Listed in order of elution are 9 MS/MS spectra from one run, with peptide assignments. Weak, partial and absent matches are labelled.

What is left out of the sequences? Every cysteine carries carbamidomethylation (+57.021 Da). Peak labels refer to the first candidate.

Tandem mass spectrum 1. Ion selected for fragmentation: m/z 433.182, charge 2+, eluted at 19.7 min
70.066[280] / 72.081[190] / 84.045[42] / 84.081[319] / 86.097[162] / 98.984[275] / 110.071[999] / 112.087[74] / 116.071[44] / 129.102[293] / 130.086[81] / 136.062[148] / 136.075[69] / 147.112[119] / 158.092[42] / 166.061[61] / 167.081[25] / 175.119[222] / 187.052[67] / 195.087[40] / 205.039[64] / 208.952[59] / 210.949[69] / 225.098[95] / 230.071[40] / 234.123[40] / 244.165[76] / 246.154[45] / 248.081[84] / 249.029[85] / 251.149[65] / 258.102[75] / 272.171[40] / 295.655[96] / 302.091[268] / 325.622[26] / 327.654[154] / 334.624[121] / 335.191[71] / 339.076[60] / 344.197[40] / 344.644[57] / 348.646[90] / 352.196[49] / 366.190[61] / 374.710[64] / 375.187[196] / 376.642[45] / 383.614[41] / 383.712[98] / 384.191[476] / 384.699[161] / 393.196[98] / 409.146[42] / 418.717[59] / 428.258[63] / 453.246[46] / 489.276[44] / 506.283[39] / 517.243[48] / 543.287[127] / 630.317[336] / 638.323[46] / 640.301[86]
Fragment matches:
175.119  y1 +R
246.154  y2 +A
225.098  b2 +HS
158.092  y1-NH3
428.258  y4-H3PO4
543.287  y5-H3PO4
630.317  y6-H3PO4
409.146  b4-H3PO4
384.191  precursor-H3PO4²⁺
86.097  imm(L/I)
110.071  imm(H)
112.087  imm(R-NH3)
Sequence: HSDS[+79.9663]IAR - secure, 99%
Theoretical neutral mass: 864.3491 Da; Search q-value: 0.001

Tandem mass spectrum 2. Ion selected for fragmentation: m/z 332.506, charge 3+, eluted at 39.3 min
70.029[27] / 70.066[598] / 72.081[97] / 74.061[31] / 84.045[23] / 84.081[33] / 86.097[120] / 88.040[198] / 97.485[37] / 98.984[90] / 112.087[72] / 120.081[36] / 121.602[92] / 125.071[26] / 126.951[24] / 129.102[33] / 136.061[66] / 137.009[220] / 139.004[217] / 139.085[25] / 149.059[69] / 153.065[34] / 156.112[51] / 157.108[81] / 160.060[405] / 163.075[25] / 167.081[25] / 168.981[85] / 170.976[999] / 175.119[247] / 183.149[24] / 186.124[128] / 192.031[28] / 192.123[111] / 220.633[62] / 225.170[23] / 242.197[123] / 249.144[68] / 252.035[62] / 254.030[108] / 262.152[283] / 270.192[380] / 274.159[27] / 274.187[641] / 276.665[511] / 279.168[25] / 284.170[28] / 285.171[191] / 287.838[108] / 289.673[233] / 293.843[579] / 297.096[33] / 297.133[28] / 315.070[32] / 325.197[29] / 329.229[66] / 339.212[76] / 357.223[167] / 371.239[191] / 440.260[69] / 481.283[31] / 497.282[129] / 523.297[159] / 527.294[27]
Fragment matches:
175.119  y1 +R
274.187  y2 +V
371.239  y3 +P
186.124  y3²⁺
270.192  b2 +RL
357.223  b3 +S
157.108  y1-H2O
339.212  b3-H2O
440.260  b4-H2O
220.633  b4-H2O²⁺
527.294  b5-H3PO4
242.197  a2
329.229  a3
70.066  imm(P)
72.081  imm(V)
74.061  imm(T)
86.097  imm(L/I)
112.087  imm(R-NH3)
Sequence: RLSTS[+79.9663]PVR - probable, 95%
Theoretical neutral mass: 994.4961 Da

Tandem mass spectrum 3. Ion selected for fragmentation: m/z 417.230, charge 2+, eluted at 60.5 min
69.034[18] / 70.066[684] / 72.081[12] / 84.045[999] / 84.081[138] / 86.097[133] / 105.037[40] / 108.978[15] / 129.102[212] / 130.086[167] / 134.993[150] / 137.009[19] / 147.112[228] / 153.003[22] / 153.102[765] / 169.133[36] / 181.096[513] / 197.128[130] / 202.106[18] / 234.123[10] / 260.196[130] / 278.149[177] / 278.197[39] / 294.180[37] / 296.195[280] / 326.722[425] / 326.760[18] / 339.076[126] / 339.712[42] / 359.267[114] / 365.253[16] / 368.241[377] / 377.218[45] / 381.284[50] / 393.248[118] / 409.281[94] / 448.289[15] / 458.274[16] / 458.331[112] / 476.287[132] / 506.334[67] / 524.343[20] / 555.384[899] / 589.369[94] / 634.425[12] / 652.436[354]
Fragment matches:
147.112  y1 +K
260.196  y2 +I
359.267  y3 +V
458.331  y4 +V
555.384  y5 +P
278.197  y5²⁺
652.436  y6 +P
326.722  y6²⁺
129.102  y1-H2O
130.086  y1-NH3
181.096  b2-H3PO4
278.149  b3-H3PO4
377.218  b4-H3PO4
476.287  b5-H3PO4
589.369  b6-H3PO4
368.241  precursor-H3PO4²⁺
169.133  internal PV-CO
197.128  internal PV
294.180  internal PPV
296.195  internal PVV
393.248  internal PPVV
409.281  internal PVVI
506.334  internal PPVVI
70.066  imm(P)
72.081  imm(V)
84.081  imm(K-NH3)
86.097  imm(L/I)
Sequence: T[+79.9663]PPVVIK - secure, 99%
Theoretical neutral mass: 832.4460 Da; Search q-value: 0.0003

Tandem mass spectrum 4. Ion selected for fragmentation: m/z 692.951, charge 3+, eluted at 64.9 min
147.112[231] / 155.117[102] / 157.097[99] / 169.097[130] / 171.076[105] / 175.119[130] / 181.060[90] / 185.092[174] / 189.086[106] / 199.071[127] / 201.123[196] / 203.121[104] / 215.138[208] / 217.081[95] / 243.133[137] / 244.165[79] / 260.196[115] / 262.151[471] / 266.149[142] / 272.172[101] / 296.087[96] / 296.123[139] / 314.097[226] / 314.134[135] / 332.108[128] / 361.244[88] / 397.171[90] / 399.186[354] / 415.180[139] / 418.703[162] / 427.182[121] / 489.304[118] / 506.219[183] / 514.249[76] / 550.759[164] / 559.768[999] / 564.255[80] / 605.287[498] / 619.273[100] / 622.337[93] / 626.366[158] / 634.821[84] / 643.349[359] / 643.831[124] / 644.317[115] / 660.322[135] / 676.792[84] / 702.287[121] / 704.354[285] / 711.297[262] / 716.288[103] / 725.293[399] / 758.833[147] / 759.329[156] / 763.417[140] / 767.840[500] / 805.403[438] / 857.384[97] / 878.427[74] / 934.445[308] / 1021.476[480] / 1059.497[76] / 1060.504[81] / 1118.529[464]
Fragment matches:
147.112  y1 +K
260.196  y2 +L
361.244  y3 +T
489.304  y4 +Q
626.366  y5 +H
763.417  y6 +H
619.273  y10²⁺
676.792  y11²⁺ +D
217.081  b2 +ES
332.108  b3 +D
711.297  y12-H3PO4²⁺
767.840  y13-H3PO4²⁺
199.071  b2-H2O
314.097  b3-H2O
427.182  b4-H2O
189.086  a2
Sequence: ESDILS[+79.9663]DEDDDHHQTLK - secure, 99%
Theoretical neutral mass: 2075.8321 Da; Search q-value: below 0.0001

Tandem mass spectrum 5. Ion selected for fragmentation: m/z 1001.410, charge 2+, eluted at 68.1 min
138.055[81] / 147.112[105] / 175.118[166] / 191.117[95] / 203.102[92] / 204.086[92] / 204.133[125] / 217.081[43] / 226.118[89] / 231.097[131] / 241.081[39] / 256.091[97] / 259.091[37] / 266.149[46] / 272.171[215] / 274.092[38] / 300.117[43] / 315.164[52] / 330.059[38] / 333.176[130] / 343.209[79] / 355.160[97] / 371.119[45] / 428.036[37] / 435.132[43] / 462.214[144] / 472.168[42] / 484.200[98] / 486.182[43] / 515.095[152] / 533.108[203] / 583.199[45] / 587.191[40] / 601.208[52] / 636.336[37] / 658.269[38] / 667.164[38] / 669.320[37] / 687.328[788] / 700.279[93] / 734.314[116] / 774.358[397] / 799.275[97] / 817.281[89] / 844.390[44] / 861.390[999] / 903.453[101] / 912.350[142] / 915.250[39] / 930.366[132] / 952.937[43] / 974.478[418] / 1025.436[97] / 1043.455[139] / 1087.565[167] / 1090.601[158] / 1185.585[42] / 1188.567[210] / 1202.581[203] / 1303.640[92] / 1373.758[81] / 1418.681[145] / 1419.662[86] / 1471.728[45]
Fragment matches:
147.112  y1 +K
204.133  y2 +G
333.176  y3 +E
462.214  y4 +E
687.328  y6 +PQ
774.358  y7 +S
861.390  y8 +S
974.478  y9 +I
1087.565  y10 +L
1202.581  y11 +D
1303.640  y12 +T
1418.681  y13 +D
231.097  b2 +TE
915.250  b8
315.164  y3-H2O
669.320  y6-H2O
300.117  b3-H3PO4
486.182  b5-H3PO4
601.208  b6-H3PO4
817.281  b8-H3PO4
930.366  b9-H3PO4
1043.455  b10-H3PO4
203.102  a2
217.081  internal DT
226.118  internal PQ
241.081  internal EE-H2O
259.091  internal EE
355.160  internal PQE
484.200  internal PQEE
Sequence: TES[+79.9663]GEDTDLISSPQEEGK - probable, 95%
Theoretical neutral mass: 2000.8100 Da; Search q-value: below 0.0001; Organism: Macaca mulatta

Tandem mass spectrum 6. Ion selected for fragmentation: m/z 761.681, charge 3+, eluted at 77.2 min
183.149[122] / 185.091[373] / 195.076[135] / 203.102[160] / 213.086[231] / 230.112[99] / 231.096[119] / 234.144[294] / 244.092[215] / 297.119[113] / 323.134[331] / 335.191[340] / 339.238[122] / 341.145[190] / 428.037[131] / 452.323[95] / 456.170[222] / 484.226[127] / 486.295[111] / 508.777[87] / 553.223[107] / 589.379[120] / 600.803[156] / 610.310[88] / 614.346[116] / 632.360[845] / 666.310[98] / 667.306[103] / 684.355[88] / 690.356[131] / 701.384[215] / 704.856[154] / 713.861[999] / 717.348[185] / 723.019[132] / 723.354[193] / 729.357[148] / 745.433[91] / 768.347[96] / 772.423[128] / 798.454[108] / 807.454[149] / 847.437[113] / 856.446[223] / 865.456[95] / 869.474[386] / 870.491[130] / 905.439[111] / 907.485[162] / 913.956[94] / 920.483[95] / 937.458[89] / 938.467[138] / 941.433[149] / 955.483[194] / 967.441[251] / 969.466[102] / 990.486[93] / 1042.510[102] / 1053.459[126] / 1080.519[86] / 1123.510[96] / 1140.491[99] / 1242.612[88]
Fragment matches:
234.144  y2 +SK
335.191  y3 +T
632.360  y6 +PSL
967.441  y9 +PAS[+79.9663]
484.226  y9²⁺
905.439  y16²⁺
231.096  b2 +ET
614.346  y6-H2O
701.384  y7-H3PO4
772.423  y8-H3PO4
869.474  y9-H3PO4
1123.510  y11-H3PO4
856.446  y16-H3PO4²⁺
913.956  y17-H3PO4²⁺
213.086  b2-H2O
341.145  b3-H2O
456.170  b4-H2O
553.223  b5-H2O
666.310  b6-H2O
907.485  b8-H2O
203.102  a2
185.091  internal PS
230.112  internal TQ
244.092  internal QD
339.238  internal PLK
452.323  internal PLKL
589.379  internal PLKLH
Sequence: ETQDPLKLHSS[+79.9663]PAS[+79.9663]PSLTSK - favoured, 80%; ETQDPLKLHS[+79.9663]SPAS[+79.9663]PSLTSK - outside chance, 20%

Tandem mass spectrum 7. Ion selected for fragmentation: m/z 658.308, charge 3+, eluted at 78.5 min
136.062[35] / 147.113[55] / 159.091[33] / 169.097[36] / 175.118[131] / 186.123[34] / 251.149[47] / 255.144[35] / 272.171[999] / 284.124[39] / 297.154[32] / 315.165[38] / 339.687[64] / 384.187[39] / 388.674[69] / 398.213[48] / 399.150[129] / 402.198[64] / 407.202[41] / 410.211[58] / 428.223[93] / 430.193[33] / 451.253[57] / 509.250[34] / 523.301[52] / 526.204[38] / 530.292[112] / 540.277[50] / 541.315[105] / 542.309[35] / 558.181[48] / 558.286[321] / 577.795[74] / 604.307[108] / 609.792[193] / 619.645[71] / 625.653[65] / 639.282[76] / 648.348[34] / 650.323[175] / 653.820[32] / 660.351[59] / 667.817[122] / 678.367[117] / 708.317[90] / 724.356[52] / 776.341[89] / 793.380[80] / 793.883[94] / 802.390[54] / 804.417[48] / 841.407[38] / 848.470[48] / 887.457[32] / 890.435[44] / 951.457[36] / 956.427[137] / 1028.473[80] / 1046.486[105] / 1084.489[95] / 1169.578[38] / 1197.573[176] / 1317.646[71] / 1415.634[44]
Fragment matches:
175.118  y1 +R
272.171  y2 +P
526.204  y4 +SS[+79.9663]
639.282  y5 +L
776.341  y6 +H
388.674  y6²⁺
509.250  y9²⁺ +AGL
1415.634  y13
708.317  y13²⁺
186.123  b2 +KG
315.165  b3 +E
402.198  b4 +S
558.286  b6 +GV
841.407  b9 +PGE
956.427  b10 +D
1084.489  b12 +AG
1197.573  b13 +L
667.817  b14²⁺ +H
724.356  b15²⁺ +L
255.144  y2-NH3
428.223  y4-H3PO4
541.315  y5-H3PO4
678.367  y6-H3PO4
339.687  y6-H3PO4²⁺
848.470  y8-H3PO4
1317.646  y13-H3PO4
169.097  b2-NH3
297.154  b3-H2O
384.187  b4-H2O
540.277  b6-H2O
802.390  b17-H3PO4²⁺
530.292  a6
1169.578  a13
625.653  precursor-H3PO4³⁺
251.149  internal LH
284.124  internal PGE
399.150  internal PGED
Sequence: KGESGVPGEDAGLHLSS[+79.9663]PR - probable, 95%
Theoretical neutral mass: 1971.9051 Da; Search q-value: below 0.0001

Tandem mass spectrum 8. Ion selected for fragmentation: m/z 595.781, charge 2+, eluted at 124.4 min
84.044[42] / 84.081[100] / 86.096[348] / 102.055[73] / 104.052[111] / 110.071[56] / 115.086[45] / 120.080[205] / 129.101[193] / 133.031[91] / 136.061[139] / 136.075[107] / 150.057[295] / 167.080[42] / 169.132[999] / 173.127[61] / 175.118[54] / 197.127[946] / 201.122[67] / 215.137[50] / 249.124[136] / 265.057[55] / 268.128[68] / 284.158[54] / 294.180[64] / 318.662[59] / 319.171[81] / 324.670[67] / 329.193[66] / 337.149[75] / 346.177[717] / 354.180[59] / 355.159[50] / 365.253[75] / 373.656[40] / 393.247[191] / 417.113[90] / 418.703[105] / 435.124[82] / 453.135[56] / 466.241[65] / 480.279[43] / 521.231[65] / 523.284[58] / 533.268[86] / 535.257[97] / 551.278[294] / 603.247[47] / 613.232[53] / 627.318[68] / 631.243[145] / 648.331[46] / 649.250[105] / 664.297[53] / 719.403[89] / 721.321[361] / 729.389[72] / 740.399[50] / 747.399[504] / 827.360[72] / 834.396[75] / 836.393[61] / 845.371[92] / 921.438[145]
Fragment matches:
150.057  y1 +M
249.124  y2 +V
346.177  y3 +P
265.057  b2 +S[+79.9663]P
453.135  b4 +TS
649.250  b6 +PV
845.371  b8 +PV
167.080  b2-H3PO4
268.128  b3-H3PO4
355.159  b4-H3PO4
435.124  b4-H2O
551.278  b6-H3PO4
631.243  b6-H2O
648.331  b7-H3PO4
747.399  b8-H3PO4
827.360  b8-H2O
284.158  internal SPV
294.180  internal PVP
393.247  internal PVPV
104.052  imm(M)
Sequence: S[+79.9663]PTSPVPVPVM - probable, 95%
Theoretical neutral mass: 1189.5454 Da; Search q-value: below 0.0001

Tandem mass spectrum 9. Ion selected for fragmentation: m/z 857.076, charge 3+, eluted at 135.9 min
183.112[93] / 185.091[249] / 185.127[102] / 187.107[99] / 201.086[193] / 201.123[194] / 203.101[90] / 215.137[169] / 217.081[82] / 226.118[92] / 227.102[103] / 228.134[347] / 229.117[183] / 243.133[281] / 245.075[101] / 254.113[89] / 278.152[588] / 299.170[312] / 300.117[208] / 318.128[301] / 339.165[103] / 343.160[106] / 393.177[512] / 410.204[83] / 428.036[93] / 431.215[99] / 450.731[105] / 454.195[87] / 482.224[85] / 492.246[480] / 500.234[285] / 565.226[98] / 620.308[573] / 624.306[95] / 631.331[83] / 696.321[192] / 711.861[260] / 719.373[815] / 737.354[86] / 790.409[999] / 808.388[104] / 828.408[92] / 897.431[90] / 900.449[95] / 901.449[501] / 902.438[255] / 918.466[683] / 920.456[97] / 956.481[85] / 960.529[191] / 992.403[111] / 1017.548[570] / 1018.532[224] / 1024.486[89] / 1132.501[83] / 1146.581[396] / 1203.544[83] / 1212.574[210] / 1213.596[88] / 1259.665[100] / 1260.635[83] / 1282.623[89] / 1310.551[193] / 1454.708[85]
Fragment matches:
278.152  y2 +MK
393.177  y3 +D
492.246  y4 +V
620.308  y5 +Q
719.373  y6 +V
790.409  y7 +A
918.466  y8 +Q
1017.548  y9 +V
1146.581  y10 +E
1259.665  y11 +L
203.101  b2 +TT
318.128  b3 +D
431.215  b4 +L
631.331  b6 +SI
1310.551  b12
900.449  y8-H2O
901.449  y8-NH3
450.731  y8-H2O²⁺
185.091  b2-H2O
300.117  b3-H2O
500.234  b5-H2O
828.408  b8-H3PO4
1212.574  b12-H3PO4
1454.708  b14-H3PO4
183.112  internal LS-H2O
201.086  internal AE
201.123  internal LS
215.137  internal EL-CO
217.081  internal TD
228.134  internal VQ
229.117  internal DL
243.133  internal EL
299.170  internal VQA
343.160  internal QVD
Sequence: TTDLSIQS[+79.9663]PSAELEVQAVQVDMK - favoured, 80%; TTDLSIQSPS[+79.9663]AELEVQAVQVDMK - outside chance, 15%
Organism: Macaca mulatta

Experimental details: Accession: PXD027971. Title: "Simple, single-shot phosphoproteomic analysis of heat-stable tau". Species in the dataset: Macaca mulatta and Rattus norvegicus. Sample details: material: dorsolateral prefrontal cortex; time: 25.3 years of age; age group: aged; extract: heat-stable fraction, TiO2 phosphopeptide enrichment. The enzyme used for digestion was trypsin. What were the spectra measured on? Q Exactive.